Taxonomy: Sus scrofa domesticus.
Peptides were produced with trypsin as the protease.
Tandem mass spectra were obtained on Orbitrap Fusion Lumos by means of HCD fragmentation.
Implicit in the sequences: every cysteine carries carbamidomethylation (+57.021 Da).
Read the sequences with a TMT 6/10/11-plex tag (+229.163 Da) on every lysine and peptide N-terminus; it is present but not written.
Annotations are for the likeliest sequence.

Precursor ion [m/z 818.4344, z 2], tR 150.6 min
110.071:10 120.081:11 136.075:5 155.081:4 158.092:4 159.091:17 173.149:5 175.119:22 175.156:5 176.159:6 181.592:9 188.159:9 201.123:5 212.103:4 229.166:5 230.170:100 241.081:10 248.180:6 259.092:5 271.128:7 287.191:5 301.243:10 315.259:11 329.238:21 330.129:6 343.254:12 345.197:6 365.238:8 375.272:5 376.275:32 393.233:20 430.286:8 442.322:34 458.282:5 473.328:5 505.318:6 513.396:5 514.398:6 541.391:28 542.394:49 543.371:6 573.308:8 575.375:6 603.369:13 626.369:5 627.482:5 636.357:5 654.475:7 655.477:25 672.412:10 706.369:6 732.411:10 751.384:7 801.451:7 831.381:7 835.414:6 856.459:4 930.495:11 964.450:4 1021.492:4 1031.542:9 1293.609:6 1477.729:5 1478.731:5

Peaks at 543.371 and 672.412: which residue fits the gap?
The gap amounts to 129.041; the matching residue is glutamate (E) at residue mass 129.043.

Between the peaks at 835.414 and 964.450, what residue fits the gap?
gap=129.036; residue=glutamate (E); residue mass=129.043

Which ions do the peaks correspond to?
175.119 = y1 +R | 706.369 = y5 | 835.414 = y6 +E | 964.450 = y7 +E | 1293.609 = y10 +SLE | 343.254 = b1 +L | 430.286 = b2 +S | 543.371 = b3 +L | 672.412 = b4 +E | 801.451 = b5 +E | 930.495 = b6 +E | 1031.542 = b7 +T | 158.092 = y1-NH3 | 315.259 = a1 | 159.091 = imm(W) | 230.170 = intact tag

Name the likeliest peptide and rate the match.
{"LSLEEETMWLR": "confident, 99%"}

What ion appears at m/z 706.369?
The ion observed at m/z 706.369 is y5. It represents the last 5 residues (TMWLR), charge 1+.

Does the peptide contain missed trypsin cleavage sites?
No site was missed.